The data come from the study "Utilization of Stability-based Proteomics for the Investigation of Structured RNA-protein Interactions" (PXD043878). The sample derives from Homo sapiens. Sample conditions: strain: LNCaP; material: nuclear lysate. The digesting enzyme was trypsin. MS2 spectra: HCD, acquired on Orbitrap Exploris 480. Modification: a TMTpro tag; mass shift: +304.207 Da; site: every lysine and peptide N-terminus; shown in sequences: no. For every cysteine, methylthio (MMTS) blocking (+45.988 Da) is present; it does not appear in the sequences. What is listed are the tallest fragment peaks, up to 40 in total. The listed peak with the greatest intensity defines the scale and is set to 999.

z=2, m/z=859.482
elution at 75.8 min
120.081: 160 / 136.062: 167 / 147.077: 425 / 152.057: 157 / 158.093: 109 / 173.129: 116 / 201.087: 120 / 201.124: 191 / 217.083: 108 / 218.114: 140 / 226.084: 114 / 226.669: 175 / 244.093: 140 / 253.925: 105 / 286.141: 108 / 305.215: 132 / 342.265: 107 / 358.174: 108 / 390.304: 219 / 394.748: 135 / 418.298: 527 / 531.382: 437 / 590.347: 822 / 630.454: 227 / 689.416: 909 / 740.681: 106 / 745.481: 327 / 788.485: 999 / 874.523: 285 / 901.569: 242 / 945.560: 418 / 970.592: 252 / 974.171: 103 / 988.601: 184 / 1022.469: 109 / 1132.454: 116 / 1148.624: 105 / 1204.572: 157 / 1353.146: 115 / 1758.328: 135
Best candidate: IGDVVLSIDGINAQ (prob. 99%)
PTMs: only the fixed ones
Explained intensity: 56%
Bond coverage: 8 of 13
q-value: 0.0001
Measured neutral mass: 1716.949 Da
Termini: one end was not made by the enzyme
Order taken from the database: G2-D3, I8-N12
Identified fragments: 147.077 -> y1, 173.129 -> internal LS-28, 201.087 -> y2-17, 201.124 -> internal LS, 218.114 -> y2, 286.141 -> internal IDG, 305.215 -> intact tag, 390.304 -> a1, 418.298 -> b1, 590.347 -> b3, 689.416 -> b4, 788.485 -> b5, 901.569 -> b6, 970.592 -> b7-18, 988.601 -> b7